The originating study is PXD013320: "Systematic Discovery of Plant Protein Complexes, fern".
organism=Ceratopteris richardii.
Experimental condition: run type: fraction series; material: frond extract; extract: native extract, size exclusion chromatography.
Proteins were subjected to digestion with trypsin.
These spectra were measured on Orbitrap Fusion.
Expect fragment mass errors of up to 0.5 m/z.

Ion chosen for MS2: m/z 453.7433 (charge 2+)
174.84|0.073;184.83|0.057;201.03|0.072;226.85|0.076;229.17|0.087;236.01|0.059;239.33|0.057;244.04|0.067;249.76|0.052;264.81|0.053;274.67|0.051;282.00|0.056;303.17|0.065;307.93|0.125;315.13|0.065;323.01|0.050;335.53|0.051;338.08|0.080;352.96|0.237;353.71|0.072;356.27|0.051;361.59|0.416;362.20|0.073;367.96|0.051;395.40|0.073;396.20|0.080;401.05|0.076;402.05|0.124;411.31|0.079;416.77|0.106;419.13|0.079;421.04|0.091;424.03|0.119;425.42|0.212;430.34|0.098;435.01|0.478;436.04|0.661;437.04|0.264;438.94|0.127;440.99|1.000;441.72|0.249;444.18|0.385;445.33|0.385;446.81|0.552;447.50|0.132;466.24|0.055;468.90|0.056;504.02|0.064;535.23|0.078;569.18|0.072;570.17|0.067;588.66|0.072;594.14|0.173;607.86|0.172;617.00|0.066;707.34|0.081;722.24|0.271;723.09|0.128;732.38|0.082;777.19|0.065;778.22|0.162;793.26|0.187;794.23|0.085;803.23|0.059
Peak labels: y2 = 338.08; y3 = 466.24; y4 = 594.14; y5 = 722.24; y5(2+) = 361.59; y6 = 793.26; b4 = 440.99; b5 = 569.18; b6 = 732.38; b4-NH3 = 424.03; y5 iso1 = 723.09; y6 iso1 = 794.23
Proposed sequence: LAQQQYR
Confidence: highly likely
Mods: none
Elemental formula: C39H63N13O12
Calculated mass: 905.4719 Da
Precursor error: +0.1 ppm
Explained intensity: 28%
Backbone bonds with an ion: 6 of 6
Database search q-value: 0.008
Neutral mass: 905.472 Da
Stretches of unproven order: none